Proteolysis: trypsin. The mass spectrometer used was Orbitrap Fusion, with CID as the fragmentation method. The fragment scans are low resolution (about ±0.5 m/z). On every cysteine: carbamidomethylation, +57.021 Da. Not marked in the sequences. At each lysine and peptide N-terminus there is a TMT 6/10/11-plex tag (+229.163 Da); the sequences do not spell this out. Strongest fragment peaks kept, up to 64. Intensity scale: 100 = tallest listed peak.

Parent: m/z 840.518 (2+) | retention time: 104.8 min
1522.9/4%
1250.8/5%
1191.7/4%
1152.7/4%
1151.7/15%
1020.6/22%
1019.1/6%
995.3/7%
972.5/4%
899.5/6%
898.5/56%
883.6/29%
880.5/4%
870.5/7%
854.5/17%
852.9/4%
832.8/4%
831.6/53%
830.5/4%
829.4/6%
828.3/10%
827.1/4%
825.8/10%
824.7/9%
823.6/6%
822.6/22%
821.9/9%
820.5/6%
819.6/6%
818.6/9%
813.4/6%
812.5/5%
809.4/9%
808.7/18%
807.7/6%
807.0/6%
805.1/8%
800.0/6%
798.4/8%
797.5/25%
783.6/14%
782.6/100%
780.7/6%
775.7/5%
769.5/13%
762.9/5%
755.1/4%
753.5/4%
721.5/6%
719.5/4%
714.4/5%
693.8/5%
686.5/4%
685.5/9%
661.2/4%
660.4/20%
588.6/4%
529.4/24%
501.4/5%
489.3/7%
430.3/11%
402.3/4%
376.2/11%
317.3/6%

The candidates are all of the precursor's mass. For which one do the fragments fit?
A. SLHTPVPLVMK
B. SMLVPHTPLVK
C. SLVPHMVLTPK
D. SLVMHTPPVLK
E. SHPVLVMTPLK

The answer is D.

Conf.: secure, 99%
Fragment annotation: 376.2 y1 +K | 588.6 y3 +VL | 685.5 y4 +P | 782.6 y5 +P | 883.6 y6 +T | 1020.6 y7 +H | 1151.7 y8 +M | 1250.8 y9 +V | 317.3 b1 +S | 430.3 b2 +L | 529.4 b3 +V | 660.4 b4 +M | 797.5 b5 +H | 898.5 b6 +T | 1191.7 b9 +PPV | 880.5 b6-H2O | 402.3 a2 | 501.4 a3 | 769.5 a5 | 831.6 parent-H2O(2+) | 661.2 b4 iso1 | 686.5 y4 iso1 | 783.6 y5 iso1 | 798.4 b5 iso1 | 899.5 b6 iso1 | 1152.7 y8 iso1